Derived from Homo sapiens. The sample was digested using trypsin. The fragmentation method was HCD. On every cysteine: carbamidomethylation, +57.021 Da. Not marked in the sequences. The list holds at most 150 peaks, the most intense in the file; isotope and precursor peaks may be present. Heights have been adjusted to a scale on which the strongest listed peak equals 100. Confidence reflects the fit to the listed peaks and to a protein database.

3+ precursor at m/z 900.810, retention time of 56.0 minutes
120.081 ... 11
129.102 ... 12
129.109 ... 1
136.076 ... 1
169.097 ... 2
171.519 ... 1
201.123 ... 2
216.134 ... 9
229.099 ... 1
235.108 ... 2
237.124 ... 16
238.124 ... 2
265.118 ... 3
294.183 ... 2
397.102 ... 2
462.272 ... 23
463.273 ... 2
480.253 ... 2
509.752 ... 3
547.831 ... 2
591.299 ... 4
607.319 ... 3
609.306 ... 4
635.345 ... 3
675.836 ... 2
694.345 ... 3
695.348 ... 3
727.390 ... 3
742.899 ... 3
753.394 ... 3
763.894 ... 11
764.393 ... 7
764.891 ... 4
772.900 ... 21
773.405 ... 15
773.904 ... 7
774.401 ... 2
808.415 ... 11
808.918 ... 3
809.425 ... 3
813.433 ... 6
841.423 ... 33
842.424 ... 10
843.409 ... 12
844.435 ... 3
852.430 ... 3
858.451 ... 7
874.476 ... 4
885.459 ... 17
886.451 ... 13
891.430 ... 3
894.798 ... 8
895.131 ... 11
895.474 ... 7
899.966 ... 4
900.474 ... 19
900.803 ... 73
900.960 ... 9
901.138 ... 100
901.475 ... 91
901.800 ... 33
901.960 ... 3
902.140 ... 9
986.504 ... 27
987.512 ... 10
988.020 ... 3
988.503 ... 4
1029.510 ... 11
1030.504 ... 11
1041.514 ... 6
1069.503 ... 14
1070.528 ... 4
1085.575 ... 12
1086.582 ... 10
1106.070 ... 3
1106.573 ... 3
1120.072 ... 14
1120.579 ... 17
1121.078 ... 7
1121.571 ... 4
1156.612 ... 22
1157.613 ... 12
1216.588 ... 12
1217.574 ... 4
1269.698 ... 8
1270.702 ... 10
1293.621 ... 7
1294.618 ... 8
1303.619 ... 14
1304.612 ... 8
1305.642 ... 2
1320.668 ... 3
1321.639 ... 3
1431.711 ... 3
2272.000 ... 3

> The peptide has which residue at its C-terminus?
Lysine [K].

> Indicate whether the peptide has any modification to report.
Nope.

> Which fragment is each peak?
y2 +FK = 294.183 | y4 +PA = 462.272 | y7 +GAH = 727.390 | y9 +GT = 885.459 | y10 +T = 986.504 | y11 +V = 1085.575 | y12 +A = 1156.612 | y13 +I = 1269.698 | y13 2+ = 635.345 | b5 = 607.319 | b6 +S = 694.345 | b7 +F = 841.423 | b9 +PM = 1069.503 | b10 +F = 1216.588 | b11 +S = 1303.619 | b12 +K = 1431.711 | b13 2+ +I = 772.900 | b14 2+ +A = 808.415 | b21 2+ = 1120.072 | y1-H2O = 129.102 | b13-H2O 2+ = 763.894 | a9 = 1041.514 | p-H2O 3+ = 894.798 | p 3+ = 900.803 | internal PA = 169.097 | internal VT = 201.123 | internal SK = 216.134 | internal PM = 229.099 | internal SF = 235.108 | internal TY-CO = 237.124 | internal TY = 265.118 | internal PMFSK = 591.299 | imm(F) = 120.081 | imm(Y) = 136.076 | internal TY-CO isotope = 238.124 | y4 isotope = 463.273 | b13-H2O 2+ isotope = 764.393 | b13-H2O 2+ 2nd isotope = 764.891 | b13 2+ isotope = 773.405 | b13 2+ 2nd isotope = 773.904 | b13 2+ 3rd isotope = 774.401 | b14 2+ isotope = 808.918 | b14 2+ 2nd isotope = 809.425 | b7 isotope = 842.424 | p-H2O 3+ isotope = 895.131 | p 3+ isotope = 901.138 | p 3+ 2nd isotope = 901.475 | y10 isotope = 987.512 | y11 isotope = 1086.582 | b21 2+ isotope = 1120.579 | b21 2+ 2nd isotope = 1121.078 | b21 2+ 3rd isotope = 1121.571 | y12 isotope = 1157.613 | y13 isotope = 1270.702 | b11 isotope = 1304.612

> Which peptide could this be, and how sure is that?
  RTYSVSFPMFSKIAVTGTGAHPAFK	99%

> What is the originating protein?
Glutathione peroxidase 7 (GPX7, Q96SL4), residues 106 to 130.

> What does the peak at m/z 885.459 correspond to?
The signal at m/z 885.459 is annotated y9: the last 9 residues (GTGAHPAFK), charge 1+.